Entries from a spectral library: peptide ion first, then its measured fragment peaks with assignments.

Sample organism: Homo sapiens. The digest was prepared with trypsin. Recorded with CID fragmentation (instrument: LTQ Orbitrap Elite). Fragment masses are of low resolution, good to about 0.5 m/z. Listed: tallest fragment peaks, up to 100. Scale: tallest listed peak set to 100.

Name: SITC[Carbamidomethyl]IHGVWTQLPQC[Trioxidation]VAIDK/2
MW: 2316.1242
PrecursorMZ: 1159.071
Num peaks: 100
446.22 18 y4
476.31 2
547.17 3 a5
660.44 7
696.38 4 y6
705.32 3
711.26 2
712.33 4 b6
713.43 4
743.34 3
769.41 3 b7
770.34 3
792.26 2
850.48 3 b8-H2O
868.39 20 b8
869.37 4 b8 iso1
879.51 3
921.39 83 y8
922.47 9 y8 iso1
950.23 4
953.09 3
971.26 3
979.89 3
999.21 3
1034.54 20 y9
1035.76 6
1049.60 4
1053.95 4
1054.56 17 b9
1055.66 7 b9 iso1
1057.01 3
1058.95 4 y18²⁺
1078.44 3
1091.38 3
1095.07 5
1104.40 14
1112.08 6
1114.52 3
1119.62 3
1122.52 12
1123.93 2
1126.31 3
1129.40 4
1143.96 6
1189.76 4
1193.83 4
1211.22 3
1213.69 4
1216.71 4
1231.28 2
1243.89 4
1263.60 4 y11
1264.37 7
1265.59 5
1266.33 3
1277.34 4
1283.74 15 b11
1284.71 11 b11 iso1
1295.14 4
1302.75 4
1315.23 4
1325.74 3
1329.28 4
1356.80 7
1365.95 4
1367.45 3
1368.65 4 a12
1375.69 4
1378.78 5
1379.91 3
1384.30 6
1389.85 5
1394.64 8
1396.65 100 b12
1397.68 34 b12 iso1
1422.25 3
1428.30 3
1432.48 7
1437.84 5
1449.64 9 y12
1467.84 3
1472.84 3
1503.15 3
1530.03 3
1551.01 3
1563.53 2
1606.45 7
1621.72 3 b14
1622.76 5
1654.08 3
1660.27 3
1674.86 5
1743.12 9
1772.66 5
1791.02 4
1841.03 5
1853.74 5 b16-H2O
1871.85 13 b16
1872.91 13 b16 iso1
1943.13 4
Assignment confidence: 90%